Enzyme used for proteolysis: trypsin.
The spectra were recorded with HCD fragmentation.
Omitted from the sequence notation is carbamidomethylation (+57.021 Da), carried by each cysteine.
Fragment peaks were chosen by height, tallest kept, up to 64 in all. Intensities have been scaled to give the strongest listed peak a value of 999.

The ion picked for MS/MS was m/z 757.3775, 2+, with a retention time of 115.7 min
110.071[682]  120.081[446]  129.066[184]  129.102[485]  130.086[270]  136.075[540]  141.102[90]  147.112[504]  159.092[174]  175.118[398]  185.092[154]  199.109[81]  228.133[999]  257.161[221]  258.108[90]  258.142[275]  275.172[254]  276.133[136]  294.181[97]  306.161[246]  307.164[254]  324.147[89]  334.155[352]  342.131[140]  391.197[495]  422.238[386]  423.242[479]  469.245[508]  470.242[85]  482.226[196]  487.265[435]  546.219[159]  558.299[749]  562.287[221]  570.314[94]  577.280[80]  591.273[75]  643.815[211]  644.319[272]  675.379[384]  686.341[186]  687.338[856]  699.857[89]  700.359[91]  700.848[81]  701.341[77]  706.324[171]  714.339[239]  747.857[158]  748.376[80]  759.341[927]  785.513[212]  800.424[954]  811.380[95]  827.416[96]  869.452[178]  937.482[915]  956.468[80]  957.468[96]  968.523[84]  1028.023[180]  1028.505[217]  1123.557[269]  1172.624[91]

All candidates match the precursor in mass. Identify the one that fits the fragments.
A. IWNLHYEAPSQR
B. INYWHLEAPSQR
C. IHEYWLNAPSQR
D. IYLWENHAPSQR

Answer: B
Number of matched b and y ions: 7 for A, 16 for B, 5 for C and 5 for D.

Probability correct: 99%
Peak assignments: y1 (175.118) | y4 (487.265) | y5 (558.299) | y6 (687.338) | y7 (800.424) | y8 (937.482) | y8^2+ (469.245) | y9 (1123.557) | y9^2+ (562.287) | y10^2+ (643.815) | b2 (228.133) | b3 (391.197) | b4 (577.280) | b5 (714.339) | b6 (827.416) | b7 (956.468) | a5 (686.341) | precursor-H2O^2+ (748.376) | int(PS) (185.092) | int(WH) (324.147) | Imm-H (110.071) | Imm-Y (136.075) | Imm-W (159.092) | y10^2+ iso1 (644.319) | b7 iso1 (957.468)